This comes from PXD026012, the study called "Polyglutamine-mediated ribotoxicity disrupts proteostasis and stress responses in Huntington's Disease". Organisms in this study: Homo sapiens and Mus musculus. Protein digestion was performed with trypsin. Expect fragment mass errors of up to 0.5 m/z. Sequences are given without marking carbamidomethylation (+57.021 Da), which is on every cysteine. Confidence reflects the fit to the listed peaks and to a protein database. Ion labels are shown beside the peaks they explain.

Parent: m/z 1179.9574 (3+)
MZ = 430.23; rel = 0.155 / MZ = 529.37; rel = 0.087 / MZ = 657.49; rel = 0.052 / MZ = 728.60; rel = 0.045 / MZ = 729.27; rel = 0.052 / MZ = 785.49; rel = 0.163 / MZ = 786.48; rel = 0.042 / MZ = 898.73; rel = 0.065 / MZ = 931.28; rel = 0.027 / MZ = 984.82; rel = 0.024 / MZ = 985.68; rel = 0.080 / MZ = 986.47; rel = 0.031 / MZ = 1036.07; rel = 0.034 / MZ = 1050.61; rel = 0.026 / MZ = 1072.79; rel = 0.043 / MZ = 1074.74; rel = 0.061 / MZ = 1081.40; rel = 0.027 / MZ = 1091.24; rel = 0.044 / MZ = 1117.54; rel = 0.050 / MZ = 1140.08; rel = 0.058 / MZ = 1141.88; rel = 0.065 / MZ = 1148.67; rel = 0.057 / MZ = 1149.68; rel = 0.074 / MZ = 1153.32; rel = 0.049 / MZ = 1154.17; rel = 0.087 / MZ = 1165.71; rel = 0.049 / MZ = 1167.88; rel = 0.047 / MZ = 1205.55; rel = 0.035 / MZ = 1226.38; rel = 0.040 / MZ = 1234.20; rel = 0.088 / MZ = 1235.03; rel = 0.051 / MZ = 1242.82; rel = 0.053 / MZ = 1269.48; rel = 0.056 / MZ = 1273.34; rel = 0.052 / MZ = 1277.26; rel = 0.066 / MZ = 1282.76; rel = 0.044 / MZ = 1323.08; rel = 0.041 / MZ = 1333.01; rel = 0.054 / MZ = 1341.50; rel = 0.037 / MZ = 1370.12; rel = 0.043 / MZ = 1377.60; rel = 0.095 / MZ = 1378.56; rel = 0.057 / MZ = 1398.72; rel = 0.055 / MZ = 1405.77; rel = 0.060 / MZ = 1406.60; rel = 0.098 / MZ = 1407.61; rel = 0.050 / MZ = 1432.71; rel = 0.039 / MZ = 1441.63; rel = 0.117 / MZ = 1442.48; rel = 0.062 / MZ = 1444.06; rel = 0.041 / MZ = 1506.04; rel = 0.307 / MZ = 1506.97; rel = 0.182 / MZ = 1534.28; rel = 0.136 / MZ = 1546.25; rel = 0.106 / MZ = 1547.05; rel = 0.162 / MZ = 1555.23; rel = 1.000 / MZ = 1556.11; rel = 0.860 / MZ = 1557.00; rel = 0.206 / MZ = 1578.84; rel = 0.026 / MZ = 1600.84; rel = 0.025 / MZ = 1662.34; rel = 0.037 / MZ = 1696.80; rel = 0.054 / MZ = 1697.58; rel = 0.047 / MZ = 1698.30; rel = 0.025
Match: no peptide assigned